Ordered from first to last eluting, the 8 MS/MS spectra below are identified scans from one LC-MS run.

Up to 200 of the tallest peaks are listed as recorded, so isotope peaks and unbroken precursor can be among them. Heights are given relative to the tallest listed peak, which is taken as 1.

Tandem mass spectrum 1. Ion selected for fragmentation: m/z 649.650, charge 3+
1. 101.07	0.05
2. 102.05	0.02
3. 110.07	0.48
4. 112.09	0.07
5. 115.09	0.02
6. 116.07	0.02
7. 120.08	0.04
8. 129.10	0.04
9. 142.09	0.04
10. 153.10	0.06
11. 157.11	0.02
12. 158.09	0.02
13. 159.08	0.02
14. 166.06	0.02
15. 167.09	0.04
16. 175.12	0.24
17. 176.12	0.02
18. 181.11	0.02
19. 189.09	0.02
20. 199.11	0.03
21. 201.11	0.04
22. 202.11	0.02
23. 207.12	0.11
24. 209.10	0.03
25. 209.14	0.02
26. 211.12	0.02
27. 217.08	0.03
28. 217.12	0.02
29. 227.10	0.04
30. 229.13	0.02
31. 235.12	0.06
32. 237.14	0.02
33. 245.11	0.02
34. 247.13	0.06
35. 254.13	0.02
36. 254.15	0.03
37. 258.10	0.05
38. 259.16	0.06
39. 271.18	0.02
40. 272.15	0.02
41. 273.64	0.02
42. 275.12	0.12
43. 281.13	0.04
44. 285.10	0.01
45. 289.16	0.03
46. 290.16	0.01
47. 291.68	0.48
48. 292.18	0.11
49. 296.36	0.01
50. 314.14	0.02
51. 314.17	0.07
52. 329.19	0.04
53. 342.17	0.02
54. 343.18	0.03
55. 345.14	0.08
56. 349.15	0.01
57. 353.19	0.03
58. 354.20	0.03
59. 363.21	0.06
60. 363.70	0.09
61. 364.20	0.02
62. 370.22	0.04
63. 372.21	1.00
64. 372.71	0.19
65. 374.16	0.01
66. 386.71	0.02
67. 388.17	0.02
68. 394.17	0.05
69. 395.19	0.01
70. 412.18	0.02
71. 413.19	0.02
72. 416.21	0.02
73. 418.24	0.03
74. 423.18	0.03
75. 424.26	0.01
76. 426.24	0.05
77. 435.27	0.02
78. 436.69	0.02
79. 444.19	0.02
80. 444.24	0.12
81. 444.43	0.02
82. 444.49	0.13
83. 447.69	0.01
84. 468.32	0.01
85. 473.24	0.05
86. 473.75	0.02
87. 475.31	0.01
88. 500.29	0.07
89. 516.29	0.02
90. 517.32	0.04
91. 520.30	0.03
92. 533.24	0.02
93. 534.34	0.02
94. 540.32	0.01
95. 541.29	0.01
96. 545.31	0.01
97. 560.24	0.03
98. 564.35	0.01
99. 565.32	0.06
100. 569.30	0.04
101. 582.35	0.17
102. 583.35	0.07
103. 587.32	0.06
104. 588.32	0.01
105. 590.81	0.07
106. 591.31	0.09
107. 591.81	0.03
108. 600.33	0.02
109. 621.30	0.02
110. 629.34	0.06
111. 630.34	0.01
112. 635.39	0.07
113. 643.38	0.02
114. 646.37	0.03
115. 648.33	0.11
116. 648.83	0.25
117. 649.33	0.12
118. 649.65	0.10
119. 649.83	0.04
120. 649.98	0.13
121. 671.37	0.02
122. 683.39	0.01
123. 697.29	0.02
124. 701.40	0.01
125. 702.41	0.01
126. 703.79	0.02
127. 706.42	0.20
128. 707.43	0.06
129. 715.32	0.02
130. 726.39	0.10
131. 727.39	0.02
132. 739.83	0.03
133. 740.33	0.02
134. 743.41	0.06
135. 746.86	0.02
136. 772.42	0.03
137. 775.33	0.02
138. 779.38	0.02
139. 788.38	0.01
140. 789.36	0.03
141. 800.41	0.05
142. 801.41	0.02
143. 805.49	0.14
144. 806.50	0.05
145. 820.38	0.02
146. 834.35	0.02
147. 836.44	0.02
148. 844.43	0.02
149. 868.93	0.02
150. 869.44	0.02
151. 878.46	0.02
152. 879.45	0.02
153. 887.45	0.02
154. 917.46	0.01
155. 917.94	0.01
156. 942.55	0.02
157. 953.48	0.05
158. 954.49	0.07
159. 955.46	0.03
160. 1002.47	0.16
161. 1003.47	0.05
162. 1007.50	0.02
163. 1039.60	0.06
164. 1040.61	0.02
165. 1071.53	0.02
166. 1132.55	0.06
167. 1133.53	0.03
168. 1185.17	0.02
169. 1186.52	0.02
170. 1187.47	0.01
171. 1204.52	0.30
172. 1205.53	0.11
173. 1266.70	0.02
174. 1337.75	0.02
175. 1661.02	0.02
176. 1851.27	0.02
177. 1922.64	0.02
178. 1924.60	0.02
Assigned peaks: 372.21 -> y_6²⁺; 1204.52 -> b_11; 175.12 -> y_1; 372.71 -> y_6²⁺+i; 1002.47 -> b_9; 649.98 -> p³⁺+i; 1205.53 -> b_11+i; 649.65 -> p³⁺; 726.39 -> y_6-NH3; 363.70 -> y_6-NH3²⁺; 500.29 -> y_4-NH3; 112.09 -> immonium R-NH3; 629.34 -> y_5-NH3; 743.41 -> y_6; 363.21 -> y_6-H2O²⁺; 259.16 -> y_4²⁺; 473.24 -> y_8²⁺; 800.41 -> b_7; 1003.47 -> b_9+i; 370.22 -> b_3; 569.30 -> int. PESVR; 517.32 -> y_4; 789.36 -> y_14²⁺; 353.19 -> b_3-NH3; 646.37 -> y_5; 739.83 -> y_13²⁺; 727.39 -> y_6-NH3+i; 158.09 -> y_1-NH3; 887.45 -> b_8; 314.14 -> int. PES; 473.75 -> y_8²⁺+i; 1186.52 -> b_11-H2O; 157.11 -> y_1-H2O; 364.20 -> y_6-NH3²⁺+i; 102.05 -> immonium E; 176.12 -> y_1+i; 671.37 -> b_6; 600.33 -> b_5; 630.34 -> y_5-NH3+i
Best match: VNRVMAESDSDPESVRR, almost certain, 99%
Cleavages seen: 11 of 16
Order taken from the database: V1-R3, S10-D11, S14-R16

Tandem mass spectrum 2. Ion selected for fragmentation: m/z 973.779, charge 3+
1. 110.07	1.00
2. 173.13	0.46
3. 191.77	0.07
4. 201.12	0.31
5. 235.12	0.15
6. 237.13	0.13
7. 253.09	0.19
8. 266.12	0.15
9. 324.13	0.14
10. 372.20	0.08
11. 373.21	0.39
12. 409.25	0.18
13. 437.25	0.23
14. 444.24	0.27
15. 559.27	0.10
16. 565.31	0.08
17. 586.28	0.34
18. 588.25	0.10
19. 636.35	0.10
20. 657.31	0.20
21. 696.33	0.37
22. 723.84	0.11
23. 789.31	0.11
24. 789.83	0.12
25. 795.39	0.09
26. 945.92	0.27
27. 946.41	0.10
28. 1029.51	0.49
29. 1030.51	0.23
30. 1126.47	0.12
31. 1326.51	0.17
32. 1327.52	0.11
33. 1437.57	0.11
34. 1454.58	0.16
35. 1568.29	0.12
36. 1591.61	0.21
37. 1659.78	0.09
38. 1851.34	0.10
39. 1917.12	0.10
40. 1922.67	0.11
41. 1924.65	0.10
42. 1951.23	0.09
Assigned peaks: 110.07 -> immonium H; 1029.51 -> y_9; 173.13 -> a_2; 373.21 -> y_3; 696.33 -> y_6; 201.12 -> b_2; 945.92 -> b_17²⁺; 444.24 -> y_4; 1030.51 -> y_9+i; 437.25 -> b_4; 657.31 -> int. PHVHDA; 253.09 -> int. HD; 409.25 -> a_4; 235.12 -> int. PH; 266.12 -> int. HQ; 324.13 -> int. HAD; 237.13 -> int. VH; 723.84 -> b_13²⁺; 946.41 -> b_17²⁺+i; 559.27 -> y_5; 636.35 -> b_6; 795.39 -> y_7; 565.31 -> b_5
Best match: SLVHQAEHADRSDVDDDPHVHDAPEK, highly likely, 90%
Cleavages seen: 11 of 25
Order taken from the database: S1-L2, V3-H4, E7-D13, V14-D17, P18-H19, P24-K26

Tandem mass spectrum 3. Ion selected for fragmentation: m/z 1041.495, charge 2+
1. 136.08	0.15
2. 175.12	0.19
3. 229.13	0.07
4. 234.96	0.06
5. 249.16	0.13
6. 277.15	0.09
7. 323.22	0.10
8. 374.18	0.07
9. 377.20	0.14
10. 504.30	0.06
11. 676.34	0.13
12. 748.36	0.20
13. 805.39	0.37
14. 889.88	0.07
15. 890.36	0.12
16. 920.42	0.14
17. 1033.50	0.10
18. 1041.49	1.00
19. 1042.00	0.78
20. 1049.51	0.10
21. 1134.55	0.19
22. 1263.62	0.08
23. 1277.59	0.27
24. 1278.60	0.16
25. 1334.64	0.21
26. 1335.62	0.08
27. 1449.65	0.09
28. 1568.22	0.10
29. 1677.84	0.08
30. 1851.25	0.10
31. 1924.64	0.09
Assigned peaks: 1041.49 -> p²⁺; 1042.00 -> p²⁺+i; 805.39 -> y_7; 1277.59 -> b_11; 1334.64 -> y_12; 748.36 -> b_6; 175.12 -> y_1; 1134.55 -> y_10; 1278.60 -> b_11+i; 136.08 -> immonium Y; 377.20 -> y_3; 920.42 -> y_8; 676.34 -> y_6; 249.16 -> a_2; 1033.50 -> y_9; 1049.51 -> b_9; 277.15 -> b_2; 1449.65 -> y_13; 229.13 -> y_2-NH3; 504.30 -> b_4
Best match: IYAREDAETIDEGLEMAR, almost certain, 99%
Cleavages seen: 11 of 17
Order taken from the database: I1-Y2, A3-R4, A7-E8, G13-E15, M16-A17

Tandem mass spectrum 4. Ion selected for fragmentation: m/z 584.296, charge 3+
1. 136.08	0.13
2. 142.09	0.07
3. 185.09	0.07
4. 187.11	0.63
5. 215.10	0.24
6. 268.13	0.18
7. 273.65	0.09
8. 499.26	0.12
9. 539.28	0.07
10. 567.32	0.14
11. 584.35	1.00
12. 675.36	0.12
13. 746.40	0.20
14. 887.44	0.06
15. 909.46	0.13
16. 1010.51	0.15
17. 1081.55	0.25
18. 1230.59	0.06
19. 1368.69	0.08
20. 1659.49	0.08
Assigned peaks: 187.11 -> a_2; 1081.55 -> y_9; 215.10 -> b_2; 746.40 -> y_6; 268.13 -> b_3-H2O; 1010.51 -> y_8; 136.08 -> immonium Y; 909.46 -> y_7; 675.36 -> y_5; 1368.69 -> y_12; 185.09 -> int. PS
Best match: DVAPSTVATYASYLHR, highly likely, 90%
Cleavages seen: 7 of 15
Order taken from the database: D1-V2, A3-P4, S5-V7, S12-R16

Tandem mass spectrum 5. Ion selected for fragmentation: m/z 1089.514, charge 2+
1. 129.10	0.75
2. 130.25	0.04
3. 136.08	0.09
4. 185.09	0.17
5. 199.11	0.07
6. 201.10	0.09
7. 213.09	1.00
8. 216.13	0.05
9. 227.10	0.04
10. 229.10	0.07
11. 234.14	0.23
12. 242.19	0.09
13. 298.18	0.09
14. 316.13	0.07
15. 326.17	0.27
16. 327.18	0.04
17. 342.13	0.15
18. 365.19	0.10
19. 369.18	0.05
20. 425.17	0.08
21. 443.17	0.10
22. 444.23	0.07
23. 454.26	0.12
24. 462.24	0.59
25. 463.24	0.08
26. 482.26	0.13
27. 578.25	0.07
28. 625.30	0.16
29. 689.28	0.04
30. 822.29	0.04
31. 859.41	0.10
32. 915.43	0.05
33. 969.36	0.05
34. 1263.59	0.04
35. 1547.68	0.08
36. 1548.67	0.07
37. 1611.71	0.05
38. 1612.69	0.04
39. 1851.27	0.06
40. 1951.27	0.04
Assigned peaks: 129.10 -> y_1-H2O; 462.24 -> y_4; 326.17 -> int. PDI; 234.14 -> y_2; 625.30 -> y_5; 342.13 -> int. PED; 454.26 -> b_4; 859.41 -> y_7; 365.19 -> y_3; 443.17 -> int. PEDT; 242.19 -> b_2; 136.08 -> immonium Y; 463.24 -> y_4+i; 1547.68 -> y_13-CH4SO; 444.23 -> y_4-H2O; 316.13 -> int. PMS; 216.13 -> y_2-H2O; 327.18 -> int. PDI+i
Best match: LKPDIPEDTYM(ox)SFYPMSK, highly likely, 90%
Cleavages seen: 7 of 17
Order taken from the database: L1-K2, P3-D4, I5-M11, S12-F13, S17-K18

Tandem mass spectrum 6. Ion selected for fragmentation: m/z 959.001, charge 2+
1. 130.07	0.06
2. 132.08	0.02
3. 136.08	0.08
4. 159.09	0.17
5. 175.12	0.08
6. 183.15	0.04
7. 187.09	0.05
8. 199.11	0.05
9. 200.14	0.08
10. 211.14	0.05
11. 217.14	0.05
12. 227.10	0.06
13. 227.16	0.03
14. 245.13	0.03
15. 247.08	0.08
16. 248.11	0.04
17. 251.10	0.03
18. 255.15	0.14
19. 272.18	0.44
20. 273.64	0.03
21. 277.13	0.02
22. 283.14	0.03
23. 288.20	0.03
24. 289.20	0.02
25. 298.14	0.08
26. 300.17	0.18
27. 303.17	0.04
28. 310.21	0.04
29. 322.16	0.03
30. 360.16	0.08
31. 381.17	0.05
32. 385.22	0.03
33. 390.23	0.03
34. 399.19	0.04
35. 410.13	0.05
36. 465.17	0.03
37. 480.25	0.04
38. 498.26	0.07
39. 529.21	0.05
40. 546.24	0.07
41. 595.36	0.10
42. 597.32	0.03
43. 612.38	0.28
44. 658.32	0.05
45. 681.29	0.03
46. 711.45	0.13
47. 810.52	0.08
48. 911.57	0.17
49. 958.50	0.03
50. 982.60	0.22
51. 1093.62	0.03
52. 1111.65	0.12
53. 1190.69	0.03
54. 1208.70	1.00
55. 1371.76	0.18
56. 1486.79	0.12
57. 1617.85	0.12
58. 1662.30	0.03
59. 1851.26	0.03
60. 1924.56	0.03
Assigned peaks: 1208.70 -> y_12; 272.18 -> a_2; 612.38 -> y_6; 982.60 -> y_10; 300.17 -> b_2; 1371.76 -> y_13; 159.09 -> immonium W; 911.57 -> y_9; 711.45 -> y_7; 1111.65 -> y_11; 1486.79 -> y_14; 595.36 -> y_6-NH3; 136.08 -> immonium Y; 298.14 -> int. PEA; 810.52 -> y_8; 175.12 -> y_1; 360.16 -> int. LMD; 247.08 -> int. MD; 546.24 -> b_4; 498.26 -> int. PEATV; 227.10 -> int. PE; 199.11 -> int. PE-CO; 211.14 -> int. PI; 217.14 -> int. LM-CO; 399.19 -> int. PEAT; 310.21 -> int. VPI; 183.15 -> int. PI-CO; 1190.69 -> y_12-H2O; 245.13 -> int. LM; 385.22 -> y_4-NH3
Best match: WLMDYPEATVVPIVGAR, almost certain, 99%
Cleavages seen: 11 of 16
Order taken from the database: W1-L2, P12-A16

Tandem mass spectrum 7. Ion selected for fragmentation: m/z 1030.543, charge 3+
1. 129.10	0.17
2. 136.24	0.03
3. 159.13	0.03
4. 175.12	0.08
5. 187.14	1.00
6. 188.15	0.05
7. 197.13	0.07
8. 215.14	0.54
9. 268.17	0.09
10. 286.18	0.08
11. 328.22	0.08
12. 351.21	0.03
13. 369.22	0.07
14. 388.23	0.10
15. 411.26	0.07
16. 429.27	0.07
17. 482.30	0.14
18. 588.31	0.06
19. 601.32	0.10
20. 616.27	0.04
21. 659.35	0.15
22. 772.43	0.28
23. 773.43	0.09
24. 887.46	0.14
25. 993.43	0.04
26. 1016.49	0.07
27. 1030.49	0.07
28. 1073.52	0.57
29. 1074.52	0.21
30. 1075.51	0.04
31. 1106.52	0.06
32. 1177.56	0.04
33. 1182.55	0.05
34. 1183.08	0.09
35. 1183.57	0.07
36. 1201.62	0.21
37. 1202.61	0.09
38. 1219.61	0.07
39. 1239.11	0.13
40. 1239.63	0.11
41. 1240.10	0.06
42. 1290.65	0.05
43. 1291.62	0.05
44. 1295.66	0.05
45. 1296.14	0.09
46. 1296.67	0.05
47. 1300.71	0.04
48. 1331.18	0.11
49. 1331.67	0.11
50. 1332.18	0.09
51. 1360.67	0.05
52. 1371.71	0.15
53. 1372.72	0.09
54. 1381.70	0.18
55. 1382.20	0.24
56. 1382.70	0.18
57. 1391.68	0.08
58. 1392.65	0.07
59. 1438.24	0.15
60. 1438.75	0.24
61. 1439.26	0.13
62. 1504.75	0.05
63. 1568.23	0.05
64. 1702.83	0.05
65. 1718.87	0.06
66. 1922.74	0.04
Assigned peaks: 187.14 -> a_2; 1073.52 -> y_10; 215.14 -> b_2; 772.43 -> y_7; 1382.20 -> y_25²⁺+i; 1438.75 -> y_26²⁺+i; 1074.52 -> y_10+i; 1201.62 -> y_11; 1382.70 -> y_25²⁺+2i; 1381.70 -> y_25²⁺; 659.35 -> y_6; 1371.71 -> y_13; 1438.24 -> y_26²⁺; 887.46 -> y_8; 482.30 -> b_5-H2O; 1439.26 -> y_26²⁺+2i; 1239.11 -> y_22²⁺; 1331.18 -> y_24²⁺; 601.32 -> y_11²⁺; 388.23 -> y_3; 1372.72 -> y_13+i; 773.43 -> y_7+i; 268.17 -> int. LTA-H2O; 175.12 -> y_1; 328.22 -> b_3; 286.18 -> int. LTA; 429.27 -> b_4; 197.13 -> b_2-H2O; 411.26 -> b_4-H2O; 1016.49 -> y_9; 588.31 -> y_5; 1718.87 -> b_15; 1295.66 -> y_23²⁺; 1702.83 -> y_16; 188.15 -> a_2+i
Best match: TILTALINLYRDSEDAVKGEDIAAEVNR, almost certain, 99%
Cleavages seen: 16 of 27
Protein match: Rrf2 family transcriptional regulator (JK351_09405, A0A8T5CXZ1)
Location: 12-39
Order taken from the database: T1-I2, I7-D12, S13-D15, A16-V17, A24-E25, V26-N27

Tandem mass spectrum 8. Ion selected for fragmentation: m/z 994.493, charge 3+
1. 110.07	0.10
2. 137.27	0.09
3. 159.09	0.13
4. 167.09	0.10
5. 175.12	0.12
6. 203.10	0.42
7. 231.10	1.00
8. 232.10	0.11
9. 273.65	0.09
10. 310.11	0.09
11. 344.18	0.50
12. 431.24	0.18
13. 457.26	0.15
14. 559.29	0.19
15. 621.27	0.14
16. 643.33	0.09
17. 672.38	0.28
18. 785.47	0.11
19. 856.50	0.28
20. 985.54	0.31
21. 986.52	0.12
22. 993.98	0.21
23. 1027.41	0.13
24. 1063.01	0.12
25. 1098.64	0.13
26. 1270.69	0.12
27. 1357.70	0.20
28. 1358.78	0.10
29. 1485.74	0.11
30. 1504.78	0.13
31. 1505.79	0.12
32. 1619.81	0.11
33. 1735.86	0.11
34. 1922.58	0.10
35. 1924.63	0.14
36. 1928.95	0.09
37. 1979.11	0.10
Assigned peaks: 231.10 -> b_2; 344.18 -> b_3; 203.10 -> a_2; 985.54 -> y_9; 856.50 -> y_8; 672.38 -> y_6; 1357.70 -> y_13; 559.29 -> y_5; 431.24 -> y_4; 457.26 -> b_4; 159.09 -> immonium W; 1098.64 -> y_10; 1504.78 -> y_14; 175.12 -> y_1; 1063.01 -> y_20²⁺; 1270.69 -> y_12; 1505.79 -> y_14+i; 785.47 -> y_7; 232.10 -> b_2+i; 1619.81 -> y_15; 110.07 -> immonium H; 310.11 -> int. GHD
Best match: TEILWVDPVGHDDFSGDIEALLQNAAR, almost certain, 99%
Cleavages seen: 16 of 26
Protein match: Hydantoin racemase (JK351_17775, A0A8T5C597)
Location: 2-28
Order taken from the database: T1-E2, W5-D7, P8-D12, G16-D17, N24-A26

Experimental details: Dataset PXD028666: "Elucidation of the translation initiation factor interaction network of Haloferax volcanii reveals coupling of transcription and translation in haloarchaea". The sample was sourced from Haloferax volcanii. Sample conditions: material: cytoplasmic extract, nickel affinity eluate; extract: His6-tag co-affinity isolation, tryptic digest. Proteolysis: trypsin. MS2 spectra: HCD, acquired on LTQ Orbitrap Velos.